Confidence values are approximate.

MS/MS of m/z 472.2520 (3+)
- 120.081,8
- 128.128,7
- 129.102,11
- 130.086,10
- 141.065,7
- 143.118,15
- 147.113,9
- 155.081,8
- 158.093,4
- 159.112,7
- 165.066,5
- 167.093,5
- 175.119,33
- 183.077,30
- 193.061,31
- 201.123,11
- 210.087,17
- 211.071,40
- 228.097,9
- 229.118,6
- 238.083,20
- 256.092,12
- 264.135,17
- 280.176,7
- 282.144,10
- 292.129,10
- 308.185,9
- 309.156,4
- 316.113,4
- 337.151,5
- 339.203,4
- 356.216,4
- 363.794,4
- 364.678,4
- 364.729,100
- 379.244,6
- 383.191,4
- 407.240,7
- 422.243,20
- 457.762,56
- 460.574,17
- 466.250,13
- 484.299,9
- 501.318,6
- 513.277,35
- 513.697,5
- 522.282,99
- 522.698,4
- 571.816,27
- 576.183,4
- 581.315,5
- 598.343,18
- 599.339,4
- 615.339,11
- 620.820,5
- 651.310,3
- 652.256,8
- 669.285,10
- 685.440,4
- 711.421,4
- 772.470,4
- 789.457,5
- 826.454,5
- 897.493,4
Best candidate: (cam)-QSVEADINGLRR
Probability correct: 85%
Modifications: carbamidomethylation on the N-terminus
Elemental formula: C57H99N21O21
Precursor error: +1.2 ppm
Share of listed intensity explained: 56%
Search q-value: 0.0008
From protein: Keratin, type I cytoskeletal 10 (KRT10, P13645)
Residues: 246-257
Species: Homo sapiens
Neutral mass: 1413.734 Da
Stretches of unproven order: N8-R11
Matched peaks:
m/z 364.729: y_6^2+
m/z 522.282: y_9^2+
m/z 457.762: y_8^2+
m/z 513.277: y_9-18^2+
m/z 175.119: y_1
m/z 571.816: y_10^2+
m/z 422.243: y_7^2+
m/z 598.343: y_5-17
m/z 466.250: precursor-18^3+
m/z 256.092: b_2-17
m/z 201.123: VE-28 internal
m/z 615.339: y_11^2+
m/z 669.285: b_6-18
m/z 308.185: y_5^2+
m/z 484.299: y_4-17
m/z 229.118: VE internal
m/z 826.454: y_7-17
m/z 620.820: b_11^2+
m/z 316.113: EAD internal
m/z 356.216: y_6-17^2+
m/z 711.421: y_6-17
m/z 158.093: a_1
m/z 897.493: y_8-17

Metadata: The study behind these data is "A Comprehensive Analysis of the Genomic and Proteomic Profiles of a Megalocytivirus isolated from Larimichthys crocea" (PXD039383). The sample derives from Megalocytivirus sp. Lysis in urea/SDS buffer, reduction with DTT, alkylation with iodoacetamide, acetone precipitation, trypsin digestion, C18 desalting; nanoLC C18 with Q Exactive HF, data-dependent acquisition, m/z 350-1500. Recorded for this sample: strain: FD201807; material: supernatant of virus-infected cells; genome: OQ475017. The peptides result from digestion with trypsin. Acquired on Q Exactive HF with HCD.